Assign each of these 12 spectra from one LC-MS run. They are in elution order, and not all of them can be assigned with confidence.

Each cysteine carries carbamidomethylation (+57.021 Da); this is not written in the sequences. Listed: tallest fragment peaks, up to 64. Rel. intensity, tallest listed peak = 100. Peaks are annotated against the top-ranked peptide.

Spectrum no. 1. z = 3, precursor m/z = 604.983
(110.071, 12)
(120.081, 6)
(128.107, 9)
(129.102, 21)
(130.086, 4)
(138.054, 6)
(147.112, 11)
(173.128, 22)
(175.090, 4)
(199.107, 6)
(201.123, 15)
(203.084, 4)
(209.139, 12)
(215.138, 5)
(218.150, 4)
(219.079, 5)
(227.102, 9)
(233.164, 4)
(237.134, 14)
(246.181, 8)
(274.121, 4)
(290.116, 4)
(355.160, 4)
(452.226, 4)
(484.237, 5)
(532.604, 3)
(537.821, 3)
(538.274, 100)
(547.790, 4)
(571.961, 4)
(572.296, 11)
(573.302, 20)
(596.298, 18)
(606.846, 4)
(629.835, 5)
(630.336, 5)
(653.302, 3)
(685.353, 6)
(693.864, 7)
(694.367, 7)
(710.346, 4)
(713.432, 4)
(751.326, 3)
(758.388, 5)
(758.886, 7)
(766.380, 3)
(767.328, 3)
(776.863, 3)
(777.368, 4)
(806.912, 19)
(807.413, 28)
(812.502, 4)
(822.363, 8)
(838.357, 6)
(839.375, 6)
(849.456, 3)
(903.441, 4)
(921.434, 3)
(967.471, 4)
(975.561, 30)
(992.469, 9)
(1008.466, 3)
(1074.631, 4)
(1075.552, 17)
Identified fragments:
y(4)	538.27
y(5) +D	653.30
y(6) +I	766.38
y(7) +H	903.44
y(7)++	452.23
y(11)++	629.84
y(12)++ +Q	693.86
y(13)++ +E	758.39
y(14)++ +P	806.91
y(15)+++ +T	571.96
b(2) +VT	201.12
y(12)-NH3++	685.35
a(2)	173.13
PEQ internal	355.16
imm(H)	110.07
y(11)++ 13C	630.34
y(12)++ 13C	694.37
y(13)++ 13C	758.89
y(14)++ 13C	807.41
Putative IDs:
#1 VTPEQGAVKHIDPRHE - firm, 99%
Theoretical neutral mass: 1811.9278 Da; Explained intensity: 45%; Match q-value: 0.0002; Measured neutral mass: 1811.927 Da; Residues whose order the peaks leave open: G6-K9, P13-E16
Likely co-fragmented peptide: AM(+15.99)AVASEQEMK/2 at m/z 605.78, with y(1) 147.11, b(2) 219.08, b(3) 290.12, y(6) 751.33, y(7) 822.36, y(8) 921.43, y(9) 992.47

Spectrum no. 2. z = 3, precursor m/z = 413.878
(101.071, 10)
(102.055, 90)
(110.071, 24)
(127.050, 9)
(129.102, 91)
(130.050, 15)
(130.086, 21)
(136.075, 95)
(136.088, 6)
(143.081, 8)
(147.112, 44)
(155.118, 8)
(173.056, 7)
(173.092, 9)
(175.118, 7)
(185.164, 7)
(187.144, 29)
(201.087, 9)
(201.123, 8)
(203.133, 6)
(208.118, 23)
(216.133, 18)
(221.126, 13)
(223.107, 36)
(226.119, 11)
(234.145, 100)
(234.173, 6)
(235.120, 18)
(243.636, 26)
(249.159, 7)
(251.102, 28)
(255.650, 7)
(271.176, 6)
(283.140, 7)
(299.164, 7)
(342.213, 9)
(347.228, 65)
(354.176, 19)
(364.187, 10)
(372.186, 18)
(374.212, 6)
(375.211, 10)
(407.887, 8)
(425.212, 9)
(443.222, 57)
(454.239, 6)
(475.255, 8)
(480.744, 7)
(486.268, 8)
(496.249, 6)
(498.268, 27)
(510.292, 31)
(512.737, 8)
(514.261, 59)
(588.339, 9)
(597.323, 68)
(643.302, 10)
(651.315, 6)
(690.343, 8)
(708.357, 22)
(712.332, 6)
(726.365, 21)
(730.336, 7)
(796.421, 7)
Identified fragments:
y(1) +K	147.11
y(2) +S	234.15
y(3) +L	347.23
y(4) +Y	510.29
y(4)++	255.65
y(5) +S	597.32
y(5)++	299.16
y(6) +E	726.37
b(2) +GD	173.06
b(4) +KA	372.19
b(5) +A	443.22
b(6) +A	514.26
b(7) +E	643.30
b(8) +S	730.34
y(1)-H2O	129.10
y(1)-NH3	130.09
y(2)-H2O	216.13
y(6)-H2O	708.36
b(3)-H2O	283.14
b(4)-H2O	354.18
b(5)-H2O	425.21
b(6)-H2O	496.25
a(6)	486.27
AA internal	143.08
AE-CO internal	173.09
AE internal	201.09
LS internal	201.12
SY-CO internal	223.11
SY internal	251.10
KAA internal	271.18
KAAA internal	342.21
SYL internal	364.19
imm(E)	102.06
imm(Y)	136.08
Putative IDs:
#1 GDKAAAESYLSK - firm, 99%
Theoretical neutral mass: 1238.6143 Da; Explained intensity: 75%; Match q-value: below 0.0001; Measured neutral mass: 1238.612 Da; Residues whose order the peaks leave open: G1-D2, K3-A4

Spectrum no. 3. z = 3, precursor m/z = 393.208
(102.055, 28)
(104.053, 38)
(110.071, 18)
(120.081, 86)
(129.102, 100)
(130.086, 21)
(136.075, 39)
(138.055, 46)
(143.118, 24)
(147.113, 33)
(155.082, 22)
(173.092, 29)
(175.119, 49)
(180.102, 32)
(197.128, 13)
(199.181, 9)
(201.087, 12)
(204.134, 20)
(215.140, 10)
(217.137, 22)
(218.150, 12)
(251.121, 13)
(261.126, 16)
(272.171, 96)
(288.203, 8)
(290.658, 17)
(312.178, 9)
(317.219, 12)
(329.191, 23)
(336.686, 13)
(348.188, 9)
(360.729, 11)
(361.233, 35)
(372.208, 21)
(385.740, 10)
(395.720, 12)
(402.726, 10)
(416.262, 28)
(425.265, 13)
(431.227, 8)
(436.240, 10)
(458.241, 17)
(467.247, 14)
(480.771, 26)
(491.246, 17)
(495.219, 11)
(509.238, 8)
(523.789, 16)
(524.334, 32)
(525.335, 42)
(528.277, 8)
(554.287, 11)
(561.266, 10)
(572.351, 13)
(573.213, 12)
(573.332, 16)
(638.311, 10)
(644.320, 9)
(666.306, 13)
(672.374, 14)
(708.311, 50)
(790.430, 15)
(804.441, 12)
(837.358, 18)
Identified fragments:
y(1) +K	147.11
y(2) +A	218.15
y(7)	804.44
y(7)++	402.73
y(8)++ +E	467.25
y(9)++ +I	523.79
y(1)-H2O	129.10
y(1)-NH3	130.09
y(8)-H2O++	458.24
a(2)	217.14
imm(E)	102.06
imm(M)	104.05
Putative IDs:
#1 MIESLKEEAK - good, 90%
Theoretical neutral mass: 1176.6060 Da; Explained intensity: 23%; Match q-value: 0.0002; Measured neutral mass: 1176.602 Da; Residues whose order the peaks leave open: S4-E8

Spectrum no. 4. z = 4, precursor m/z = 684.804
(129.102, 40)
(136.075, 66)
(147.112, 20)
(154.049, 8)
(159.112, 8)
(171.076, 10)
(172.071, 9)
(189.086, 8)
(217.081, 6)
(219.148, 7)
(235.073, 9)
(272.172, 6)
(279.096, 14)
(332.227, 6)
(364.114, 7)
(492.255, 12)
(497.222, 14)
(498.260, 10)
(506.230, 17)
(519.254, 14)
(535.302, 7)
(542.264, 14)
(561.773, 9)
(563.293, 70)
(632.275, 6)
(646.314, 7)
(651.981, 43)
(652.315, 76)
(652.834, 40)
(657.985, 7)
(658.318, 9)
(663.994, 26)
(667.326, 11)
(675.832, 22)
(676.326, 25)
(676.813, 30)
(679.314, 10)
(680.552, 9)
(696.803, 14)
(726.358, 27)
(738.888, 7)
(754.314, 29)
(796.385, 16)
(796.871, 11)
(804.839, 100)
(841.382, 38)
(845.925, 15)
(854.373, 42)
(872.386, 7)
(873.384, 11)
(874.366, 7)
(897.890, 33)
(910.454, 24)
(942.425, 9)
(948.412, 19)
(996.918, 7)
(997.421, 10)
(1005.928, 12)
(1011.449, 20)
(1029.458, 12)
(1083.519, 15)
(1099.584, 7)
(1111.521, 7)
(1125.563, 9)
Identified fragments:
y(1) +K	147.11
y(5)	519.25
y(11)++	632.28
y(12)++ +E	696.80
y(13)++ +D	754.31
y(14)++ +T	804.84
y(15)++ +V	854.37
y(16)++ +S	897.89
y(17)++ +T	948.41
y(18)++ +D	1005.93
b(4)	492.26
b(5) +A	563.29
b(6) +Y	726.36
b(7) +D	841.38
b(8) +T	942.43
b(9) +S	1029.46
y(1)-H2O	129.10
y(18)-H2O++	996.92
y(18)-NH3++	997.42
b(9)-H2O	1011.45
b(9)-H2O++	506.23
a(5)	535.30
precursor-NH3++++	680.55
TS-H2O internal	171.08
NG internal	172.07
TS internal	189.09
DT internal	217.08
YD internal	279.10
imm(Y)	136.08
Putative IDs:
#1 RAYTAYDTSVTDEERNETDSNGNK - firm, 99%
Theoretical neutral mass: 2735.1907 Da; Explained intensity: 56%; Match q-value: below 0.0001; Measured neutral mass: 2735.187 Da; Residues whose order the peaks leave open: R1-T4, E14-D19, S20-N23

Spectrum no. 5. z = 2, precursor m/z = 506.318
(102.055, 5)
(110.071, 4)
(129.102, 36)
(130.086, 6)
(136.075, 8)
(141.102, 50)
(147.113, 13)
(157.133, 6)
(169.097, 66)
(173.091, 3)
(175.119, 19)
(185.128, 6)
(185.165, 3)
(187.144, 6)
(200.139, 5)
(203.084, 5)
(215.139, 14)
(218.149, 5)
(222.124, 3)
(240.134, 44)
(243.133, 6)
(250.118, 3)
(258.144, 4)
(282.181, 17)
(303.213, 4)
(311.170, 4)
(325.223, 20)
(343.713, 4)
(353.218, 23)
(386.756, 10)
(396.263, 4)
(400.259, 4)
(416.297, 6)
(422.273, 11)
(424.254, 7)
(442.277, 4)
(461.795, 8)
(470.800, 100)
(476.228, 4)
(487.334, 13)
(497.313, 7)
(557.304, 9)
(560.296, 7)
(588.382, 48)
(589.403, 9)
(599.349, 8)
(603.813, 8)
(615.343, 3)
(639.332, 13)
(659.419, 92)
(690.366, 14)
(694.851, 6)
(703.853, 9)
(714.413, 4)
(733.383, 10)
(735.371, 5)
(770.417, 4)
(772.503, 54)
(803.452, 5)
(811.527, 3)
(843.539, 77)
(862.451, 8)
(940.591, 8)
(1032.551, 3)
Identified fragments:
y(1) +R	175.12
y(2) +K	303.21
y(3) +I	416.30
y(4) +A	487.33
y(5) +T	588.38
y(6) +A	659.42
y(7) +L	772.50
y(7)++	386.76
y(8) +A	843.54
y(8)++	422.27
y(9) +P	940.59
y(9)++	470.80
b(2) +AP	169.10
b(3) +A	240.13
b(4) +L	353.22
b(5) +A	424.25
y(9)-H2O++	461.80
b(3)-H2O	222.12
a(2)	141.10
a(4)	325.22
a(5)	396.26
precursor-H2O++	497.31
AL-CO internal	157.13
AT internal	173.09
AL internal	185.13
PAL internal	282.18
Putative IDs:
#1 APALATAIKR - firm, 99%
Theoretical neutral mass: 1010.6237 Da; Explained intensity: 72%; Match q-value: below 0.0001; Measured neutral mass: 1010.621 Da; Residues whose order the peaks leave open: none

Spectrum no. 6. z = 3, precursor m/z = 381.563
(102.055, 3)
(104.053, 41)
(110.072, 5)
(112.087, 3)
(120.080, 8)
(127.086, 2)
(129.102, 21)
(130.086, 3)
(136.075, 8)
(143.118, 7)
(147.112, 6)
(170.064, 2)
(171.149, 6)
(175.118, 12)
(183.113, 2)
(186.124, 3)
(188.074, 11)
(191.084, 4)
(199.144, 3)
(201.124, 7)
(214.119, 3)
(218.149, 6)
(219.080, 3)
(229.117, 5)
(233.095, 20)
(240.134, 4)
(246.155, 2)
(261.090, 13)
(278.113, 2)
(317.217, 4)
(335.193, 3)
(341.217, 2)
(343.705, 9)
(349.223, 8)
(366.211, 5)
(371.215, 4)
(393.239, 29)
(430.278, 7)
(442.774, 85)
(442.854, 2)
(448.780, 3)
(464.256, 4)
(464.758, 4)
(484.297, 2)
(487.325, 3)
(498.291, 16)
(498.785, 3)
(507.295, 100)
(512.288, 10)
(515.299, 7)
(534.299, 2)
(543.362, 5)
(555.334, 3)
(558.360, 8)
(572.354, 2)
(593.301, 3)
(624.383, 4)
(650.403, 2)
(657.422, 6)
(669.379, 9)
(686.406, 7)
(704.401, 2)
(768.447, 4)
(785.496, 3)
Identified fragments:
y(1) +K	147.11
y(2) +A	218.15
y(3) +V	317.22
y(5) +GI	487.33
y(6) +A	558.36
y(7) +V	657.42
y(10)++ +DEK	515.30
b(2) +ID	229.12
b(10)++	498.79
y(1)-H2O	129.10
y(1)-NH3	130.09
y(9)-H2O++	448.78
a(2)	201.12
imm(E)	102.06
Putative IDs:
#1 IDEKVAGIVAK - good, 90%
Theoretical neutral mass: 1141.6707 Da; Explained intensity: 14%; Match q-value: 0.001; Measured neutral mass: 1141.667 Da; Residues whose order the peaks leave open: E3-K4, G7-I8

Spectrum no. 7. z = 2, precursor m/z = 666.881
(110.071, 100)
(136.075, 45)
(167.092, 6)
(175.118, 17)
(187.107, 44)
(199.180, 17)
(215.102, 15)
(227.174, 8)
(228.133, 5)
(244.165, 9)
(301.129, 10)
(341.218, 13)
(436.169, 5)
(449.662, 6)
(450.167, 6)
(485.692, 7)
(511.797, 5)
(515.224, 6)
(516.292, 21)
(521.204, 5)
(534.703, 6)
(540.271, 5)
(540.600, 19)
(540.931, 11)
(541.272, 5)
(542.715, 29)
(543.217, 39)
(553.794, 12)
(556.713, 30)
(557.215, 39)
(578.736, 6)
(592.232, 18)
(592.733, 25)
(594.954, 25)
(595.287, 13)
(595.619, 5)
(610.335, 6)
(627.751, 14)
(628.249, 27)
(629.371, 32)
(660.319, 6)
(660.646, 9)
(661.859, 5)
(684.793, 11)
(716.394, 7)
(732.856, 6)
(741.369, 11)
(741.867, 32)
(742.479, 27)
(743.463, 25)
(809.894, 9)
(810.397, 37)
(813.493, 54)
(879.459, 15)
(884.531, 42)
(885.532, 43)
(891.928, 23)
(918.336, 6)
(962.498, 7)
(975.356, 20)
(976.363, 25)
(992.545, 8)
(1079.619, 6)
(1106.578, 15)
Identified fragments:
y(2) +PK	244.17
y(6)	716.39
y(7) +Y	879.46
y(8) +L	992.55
y(9) +N	1106.58
y(9)++	553.79
y(10)++ +L	610.34
b(2) +LL	227.17
b(3) +N	341.22
a(2)	199.18
imm(Y)	136.08
Putative IDs:
#1 LLNLYEQSKPK - good, 90%
Theoretical neutral mass: 1331.7449 Da; Explained intensity: 13%; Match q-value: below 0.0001; Measured neutral mass: 1331.747 Da; Residues whose order the peaks leave open: E6-K9, P10-K11

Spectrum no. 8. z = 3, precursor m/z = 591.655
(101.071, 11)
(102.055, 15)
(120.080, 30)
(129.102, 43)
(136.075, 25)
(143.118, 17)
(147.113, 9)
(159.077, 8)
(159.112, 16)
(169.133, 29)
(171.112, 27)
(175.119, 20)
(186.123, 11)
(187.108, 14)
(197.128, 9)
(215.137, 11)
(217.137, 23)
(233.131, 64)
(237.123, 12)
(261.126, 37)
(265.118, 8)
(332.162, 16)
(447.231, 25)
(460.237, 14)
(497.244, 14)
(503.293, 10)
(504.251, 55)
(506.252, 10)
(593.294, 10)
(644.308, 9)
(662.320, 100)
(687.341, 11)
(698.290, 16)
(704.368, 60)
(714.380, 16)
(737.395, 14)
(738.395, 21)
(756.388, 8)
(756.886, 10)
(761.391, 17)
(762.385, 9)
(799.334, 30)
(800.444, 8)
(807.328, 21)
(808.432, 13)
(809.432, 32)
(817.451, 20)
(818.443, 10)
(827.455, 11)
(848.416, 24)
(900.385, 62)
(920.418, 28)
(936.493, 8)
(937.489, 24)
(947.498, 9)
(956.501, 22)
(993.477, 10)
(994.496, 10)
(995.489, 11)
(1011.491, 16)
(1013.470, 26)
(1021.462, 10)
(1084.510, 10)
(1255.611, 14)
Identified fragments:
y(1) +R	175.12
y(4) +TNI	503.29
y(6) +NS	704.37
y(7) +I	817.45
b(2) +VS	187.11
b(7)	714.38
b(8) +L	827.46
b(9) +E	956.50
y(6)-NH3	687.34
a(2)	159.11
imm(E)	102.06
Putative IDs:
#1 VSNKGVELEINSTNIR - good, 90%
Theoretical neutral mass: 1771.9428 Da; Explained intensity: 16%; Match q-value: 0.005; Measured neutral mass: 1771.943 Da; Residues whose order the peaks leave open: V1-S2, N3-E7, N11-S12, T13-I15
Likely co-fragmented peptide: M(+15.99)LAGKPYFSVASGGGTGR/3 at m/z 591.29, with b(2) 261.13, b(3) 332.16, y(5) 447.23, y(6) 504.25, y(8) 662.32, y(9) 761.39, y(10) 848.42, y(11) 995.49, b(9) 1011.49, y(13) 1255.61

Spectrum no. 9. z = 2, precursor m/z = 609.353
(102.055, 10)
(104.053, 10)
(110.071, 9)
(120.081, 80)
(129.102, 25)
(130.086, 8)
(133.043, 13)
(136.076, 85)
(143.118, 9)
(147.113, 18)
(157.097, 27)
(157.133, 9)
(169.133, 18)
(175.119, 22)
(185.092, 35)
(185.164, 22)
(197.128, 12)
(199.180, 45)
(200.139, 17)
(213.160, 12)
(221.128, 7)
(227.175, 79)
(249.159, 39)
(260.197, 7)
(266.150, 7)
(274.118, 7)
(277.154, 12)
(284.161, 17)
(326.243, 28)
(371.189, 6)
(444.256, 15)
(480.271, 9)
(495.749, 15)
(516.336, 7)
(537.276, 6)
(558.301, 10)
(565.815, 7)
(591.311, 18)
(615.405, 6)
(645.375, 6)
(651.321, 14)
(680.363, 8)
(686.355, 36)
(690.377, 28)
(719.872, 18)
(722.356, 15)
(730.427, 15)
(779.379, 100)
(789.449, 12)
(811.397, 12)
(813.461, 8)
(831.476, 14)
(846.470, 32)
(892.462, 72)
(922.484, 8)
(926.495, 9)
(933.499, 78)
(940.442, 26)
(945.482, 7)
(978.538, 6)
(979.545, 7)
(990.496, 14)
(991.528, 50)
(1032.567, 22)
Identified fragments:
y(1) +R	175.12
y(5)	537.28
y(6) +N	651.32
y(7) +A	722.36
y(8) +G	779.38
y(9) +I	892.46
y(10) +V	991.53
b(2) +IL	227.18
b(3) +V	326.24
a(2)	199.18
imm(F)	120.08
Putative IDs:
#1 ILVIGANGFTGR - firm, 99%
Theoretical neutral mass: 1216.6928 Da; Explained intensity: 36%; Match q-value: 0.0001; Measured neutral mass: 1216.691 Da; Residues whose order the peaks leave open: G8-G11

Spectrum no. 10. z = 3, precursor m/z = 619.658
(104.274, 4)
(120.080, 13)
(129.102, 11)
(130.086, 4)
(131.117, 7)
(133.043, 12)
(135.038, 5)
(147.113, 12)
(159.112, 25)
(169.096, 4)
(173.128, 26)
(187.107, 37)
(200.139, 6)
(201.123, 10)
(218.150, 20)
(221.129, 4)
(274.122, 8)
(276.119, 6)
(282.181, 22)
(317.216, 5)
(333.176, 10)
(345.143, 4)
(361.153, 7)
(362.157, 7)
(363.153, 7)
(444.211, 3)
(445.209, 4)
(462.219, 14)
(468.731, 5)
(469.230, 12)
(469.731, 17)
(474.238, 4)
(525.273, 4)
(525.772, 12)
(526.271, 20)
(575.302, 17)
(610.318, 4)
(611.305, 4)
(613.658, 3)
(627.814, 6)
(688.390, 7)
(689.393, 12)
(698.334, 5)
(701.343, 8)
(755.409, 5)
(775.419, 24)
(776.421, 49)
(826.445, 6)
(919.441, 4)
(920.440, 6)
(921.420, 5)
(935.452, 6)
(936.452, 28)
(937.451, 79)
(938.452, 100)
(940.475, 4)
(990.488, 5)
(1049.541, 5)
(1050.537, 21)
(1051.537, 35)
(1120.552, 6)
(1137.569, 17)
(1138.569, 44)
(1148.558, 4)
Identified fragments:
y(4)	474.24
y(5) +H	611.31
y(6) +S	698.33
y(12)++	627.81
y(13)++ +F	701.34
precursor-H2O+++	613.66
imm(F)	120.08
Putative IDs:
#1 QTLLFGGLESISHNANR - fair, 75%
#2 LSNIYKDEYGTEIIAK - speculative, 5%
Measured neutral mass: 1855.952 Da

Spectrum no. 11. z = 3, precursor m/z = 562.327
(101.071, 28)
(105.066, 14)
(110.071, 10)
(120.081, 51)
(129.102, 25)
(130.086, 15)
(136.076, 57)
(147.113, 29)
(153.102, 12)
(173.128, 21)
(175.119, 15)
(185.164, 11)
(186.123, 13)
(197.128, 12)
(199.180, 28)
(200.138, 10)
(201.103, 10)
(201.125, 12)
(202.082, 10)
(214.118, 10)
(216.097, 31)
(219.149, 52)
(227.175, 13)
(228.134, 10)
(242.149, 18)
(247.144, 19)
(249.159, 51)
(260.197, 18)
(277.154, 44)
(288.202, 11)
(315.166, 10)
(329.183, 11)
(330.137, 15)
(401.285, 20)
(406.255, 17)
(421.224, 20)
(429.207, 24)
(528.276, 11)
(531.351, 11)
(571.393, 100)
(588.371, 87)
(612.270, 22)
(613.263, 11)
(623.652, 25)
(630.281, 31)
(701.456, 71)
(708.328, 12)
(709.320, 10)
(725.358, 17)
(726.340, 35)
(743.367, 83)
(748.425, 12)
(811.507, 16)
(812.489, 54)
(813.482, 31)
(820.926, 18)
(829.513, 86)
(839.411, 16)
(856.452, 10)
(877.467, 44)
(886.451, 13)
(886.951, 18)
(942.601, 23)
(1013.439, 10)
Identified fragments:
y(1) +K	147.11
y(2) +L	260.20
y(5) +GTI	531.35
y(6) +G	588.37
y(7) +L	701.46
y(8) +Q	829.51
y(9) +I	942.60
b(2) +SQ	216.10
b(3) +N	330.14
b(4) +V	429.21
b(6) +SN	630.28
b(7) +I	743.37
b(8) +I	856.45
y(1)-H2O	129.10
y(1)-NH3	130.09
y(8)-H2O	811.51
y(8)-NH3	812.49
y(8)-H2O++	406.26
b(6)-H2O	612.27
b(6)-NH3	613.26
b(7)-H2O	725.36
b(7)-NH3	726.34
NV-CO internal	186.12
II-CO internal	199.18
NI-CO internal	200.14
SN internal	202.08
NV internal	214.12
II internal	227.18
NI internal	228.13
IQ internal	242.15
SNI internal	315.17
LGGT internal	329.18
imm(Q)	101.07
Putative IDs:
#1 SQNVSNIIQLGGTILK - firm, 99%
Theoretical neutral mass: 1683.9519 Da; Explained intensity: 54%; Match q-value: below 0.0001; Measured neutral mass: 1683.959 Da; Residues whose order the peaks leave open: S1-Q2, S5-N6, G12-I14

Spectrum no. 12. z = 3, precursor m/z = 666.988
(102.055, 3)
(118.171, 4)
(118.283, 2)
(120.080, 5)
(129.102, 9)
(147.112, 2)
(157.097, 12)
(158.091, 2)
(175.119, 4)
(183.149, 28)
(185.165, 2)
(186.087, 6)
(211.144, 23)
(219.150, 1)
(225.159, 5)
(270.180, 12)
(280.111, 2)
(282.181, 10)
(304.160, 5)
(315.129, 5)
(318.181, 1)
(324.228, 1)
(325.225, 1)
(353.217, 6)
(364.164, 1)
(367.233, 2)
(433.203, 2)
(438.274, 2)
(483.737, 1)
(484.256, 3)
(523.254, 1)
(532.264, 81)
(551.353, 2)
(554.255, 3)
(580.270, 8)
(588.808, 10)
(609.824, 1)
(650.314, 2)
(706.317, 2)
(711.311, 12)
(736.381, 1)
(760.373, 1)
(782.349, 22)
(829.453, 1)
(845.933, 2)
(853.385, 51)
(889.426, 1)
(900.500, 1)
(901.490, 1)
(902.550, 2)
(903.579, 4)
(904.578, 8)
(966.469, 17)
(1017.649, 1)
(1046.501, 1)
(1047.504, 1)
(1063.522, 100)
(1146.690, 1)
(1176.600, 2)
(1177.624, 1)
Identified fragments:
y(1) +K	147.11
y(3) +CG	364.16
y(6) +DQV	706.32
y(7) +F	853.39
y(8) +I	966.47
y(8)++	483.74
b(4)	433.20
y(1)-H2O	129.10
a(2)	219.15
imm(E)	102.06
imm(F)	120.08
Putative IDs:
#1 FVEGELTQEIFDQVCGK - good, 90%
Theoretical neutral mass: 1997.9404 Da; Explained intensity: 19%; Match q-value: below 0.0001; Measured neutral mass: 1997.942 Da; Residues whose order the peaks leave open: F1-G4, E5-E9, D12-V14, C15-G16
Likely co-fragmented peptide: GVIPLAAMFEER/2 at m/z 666.85, with b(2) 157.10, y(1) 175.12, b(3) 270.18, y(2) 304.16, b(4) 367.23, b(6) 551.35, y(4) 580.27, y(5) 711.31, y(6) 782.35, b(9) 900.50, y(9) 1063.52, y(10) 1176.60

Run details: Digest: trypsin. Acquisition: HCD on Orbitrap Exploris 480.